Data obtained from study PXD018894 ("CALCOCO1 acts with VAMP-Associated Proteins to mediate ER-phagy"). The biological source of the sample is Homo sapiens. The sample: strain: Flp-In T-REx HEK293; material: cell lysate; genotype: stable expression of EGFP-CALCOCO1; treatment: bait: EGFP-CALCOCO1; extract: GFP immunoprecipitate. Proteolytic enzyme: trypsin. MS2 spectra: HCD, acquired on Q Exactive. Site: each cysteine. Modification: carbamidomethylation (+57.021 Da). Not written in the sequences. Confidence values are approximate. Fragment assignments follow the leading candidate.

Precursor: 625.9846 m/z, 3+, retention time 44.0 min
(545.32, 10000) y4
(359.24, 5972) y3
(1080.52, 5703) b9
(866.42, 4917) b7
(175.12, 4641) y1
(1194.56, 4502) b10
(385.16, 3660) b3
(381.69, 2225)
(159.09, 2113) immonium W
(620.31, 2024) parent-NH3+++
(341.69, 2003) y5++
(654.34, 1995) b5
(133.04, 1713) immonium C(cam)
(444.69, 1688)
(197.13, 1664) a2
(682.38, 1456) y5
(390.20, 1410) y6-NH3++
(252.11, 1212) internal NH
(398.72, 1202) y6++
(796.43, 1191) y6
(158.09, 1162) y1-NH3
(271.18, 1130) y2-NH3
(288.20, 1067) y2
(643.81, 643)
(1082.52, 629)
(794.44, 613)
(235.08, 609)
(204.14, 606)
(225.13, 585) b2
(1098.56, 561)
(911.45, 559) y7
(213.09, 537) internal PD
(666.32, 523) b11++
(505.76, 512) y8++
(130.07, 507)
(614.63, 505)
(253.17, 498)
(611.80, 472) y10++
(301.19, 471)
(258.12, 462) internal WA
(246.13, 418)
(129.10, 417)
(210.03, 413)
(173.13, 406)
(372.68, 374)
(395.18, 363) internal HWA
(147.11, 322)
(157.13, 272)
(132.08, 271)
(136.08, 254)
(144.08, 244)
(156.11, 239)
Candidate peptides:
#1 [Gln->pyro-Glu]-QLCLRPDVDNHWALR [0.99]
Monoisotopic mass: 1874.9210 Da | Precursor mass error: +5.8 ppm | Cleavages seen: 11 of 14 | From protein: Transcription initiation factor TFIID subunit 6 (TAF6, P49848) | Position in protein: 316-330 | Taxon: Homo sapiens | Order not fixed by the main ion series: Q1-L2, L4-R5, P6-D7